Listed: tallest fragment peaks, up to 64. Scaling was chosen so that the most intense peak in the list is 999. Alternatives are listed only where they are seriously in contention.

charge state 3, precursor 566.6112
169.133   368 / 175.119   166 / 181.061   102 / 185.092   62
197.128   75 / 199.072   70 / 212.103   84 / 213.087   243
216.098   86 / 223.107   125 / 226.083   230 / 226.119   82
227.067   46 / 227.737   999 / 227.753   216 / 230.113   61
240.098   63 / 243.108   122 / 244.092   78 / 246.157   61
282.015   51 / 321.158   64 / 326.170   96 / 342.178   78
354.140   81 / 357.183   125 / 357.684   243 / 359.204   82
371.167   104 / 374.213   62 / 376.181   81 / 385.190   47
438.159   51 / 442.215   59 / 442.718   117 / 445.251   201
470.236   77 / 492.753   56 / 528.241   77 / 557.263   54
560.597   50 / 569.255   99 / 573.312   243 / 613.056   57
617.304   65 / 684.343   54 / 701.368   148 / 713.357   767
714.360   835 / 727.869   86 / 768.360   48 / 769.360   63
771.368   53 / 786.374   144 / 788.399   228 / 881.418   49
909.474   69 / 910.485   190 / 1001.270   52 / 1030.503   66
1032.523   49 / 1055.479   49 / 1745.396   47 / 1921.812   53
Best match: ENPDIVNQSQQAQAR, very strong, 99%
Precursor error: -0.6 ppm
Share of listed intensity explained: 24%
Bond coverage: 10 of 14
Observed mass: 1696.812 Da
Matched peaks: y1 +R at 175.119 | y2 +A at 246.157 | y3 +Q at 374.213 | y4 +A at 445.251 | y5 +Q at 573.312 | y6 +Q at 701.368 | y7 +S at 788.399 | y9 +NQ at 1030.503 | y13++ at 727.869 | b2 +EN at 244.092 | b5 +PDI at 569.255 | y6-NH3 at 684.343 | y7-NH3 at 771.368 | b2-H2O at 226.083 | b2-NH3 at 227.067 | b4-H2O at 438.159 | a2 at 216.098 | int. PDI at 326.170 | int. VNQ at 342.178
Another precursor seems to contribute: QNQVSTQPVPQEPSR/3 at m/z 565.62, with b2 at 243.108 | y3 at 359.204 | b3 at 371.167 | b4 at 470.236 | b5 at 557.263 | y6 at 713.357 | b7 at 786.374 | y8 at 909.474

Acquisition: The protease used was trypsin. The data were collected using HCD fragmentation.